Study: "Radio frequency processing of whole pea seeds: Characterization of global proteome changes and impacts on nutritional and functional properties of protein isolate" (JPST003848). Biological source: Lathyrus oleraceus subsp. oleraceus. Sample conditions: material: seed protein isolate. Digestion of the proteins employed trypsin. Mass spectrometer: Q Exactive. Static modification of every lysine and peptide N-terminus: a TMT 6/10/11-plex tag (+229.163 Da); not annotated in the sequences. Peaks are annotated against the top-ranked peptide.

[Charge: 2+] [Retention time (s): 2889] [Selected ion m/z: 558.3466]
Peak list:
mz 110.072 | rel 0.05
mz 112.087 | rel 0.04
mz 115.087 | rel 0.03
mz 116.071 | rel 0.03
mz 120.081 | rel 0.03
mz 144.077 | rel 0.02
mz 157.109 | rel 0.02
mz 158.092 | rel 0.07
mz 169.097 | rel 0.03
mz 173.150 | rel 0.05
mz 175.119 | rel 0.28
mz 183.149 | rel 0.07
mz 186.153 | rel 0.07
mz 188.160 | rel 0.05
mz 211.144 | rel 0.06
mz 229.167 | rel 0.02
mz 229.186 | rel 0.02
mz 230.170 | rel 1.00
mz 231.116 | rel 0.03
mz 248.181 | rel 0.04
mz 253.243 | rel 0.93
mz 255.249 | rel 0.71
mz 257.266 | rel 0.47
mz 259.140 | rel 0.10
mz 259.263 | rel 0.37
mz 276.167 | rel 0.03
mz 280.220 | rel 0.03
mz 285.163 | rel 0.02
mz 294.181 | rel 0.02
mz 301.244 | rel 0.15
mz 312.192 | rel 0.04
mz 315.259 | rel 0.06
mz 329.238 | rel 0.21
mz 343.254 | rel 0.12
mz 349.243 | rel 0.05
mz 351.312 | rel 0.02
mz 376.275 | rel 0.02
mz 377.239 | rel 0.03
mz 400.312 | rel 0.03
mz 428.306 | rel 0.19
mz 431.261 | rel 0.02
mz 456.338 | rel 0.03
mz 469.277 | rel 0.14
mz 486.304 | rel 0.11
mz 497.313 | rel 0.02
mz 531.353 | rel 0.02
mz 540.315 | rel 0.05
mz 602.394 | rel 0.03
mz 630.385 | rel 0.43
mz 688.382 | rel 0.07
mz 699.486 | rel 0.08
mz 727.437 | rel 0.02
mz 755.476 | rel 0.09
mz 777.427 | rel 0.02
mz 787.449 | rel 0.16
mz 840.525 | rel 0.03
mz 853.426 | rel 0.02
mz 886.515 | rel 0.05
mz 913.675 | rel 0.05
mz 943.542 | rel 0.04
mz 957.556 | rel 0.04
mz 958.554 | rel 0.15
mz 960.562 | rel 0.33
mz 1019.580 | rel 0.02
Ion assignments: 175.119: y1 +R, 276.167: y2 +T, 486.304: y4 +PL, 688.382: y6 +MA, 787.449: y7 +V, 329.238: b1 +V, 428.306: b2 +V, 630.385: b4 +MA, 727.437: b5 +P, 840.525: b6 +L, 157.109: y1-H2O, 158.092: y1-NH3, 259.140: y2-NH3, 469.277: y4-NH3, 540.315: y5-NH3, 301.244: a1, 400.312: a2, 531.353: a3, 602.394: a4, 294.181: internal-PLT-H2O, 312.192: internal-PLT, 112.087: imm R-NH3, 230.170: cleaved tag
Top candidate: VVMAPLTR
Certainty: 99%
Modified residues: only the fixed ones
Theoretical neutral mass: 1114.6735 Da
Share of listed intensity explained: 42%
Backbone bonds with an ion: 6 of 7
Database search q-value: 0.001
Measured neutral mass: 1114.679 Da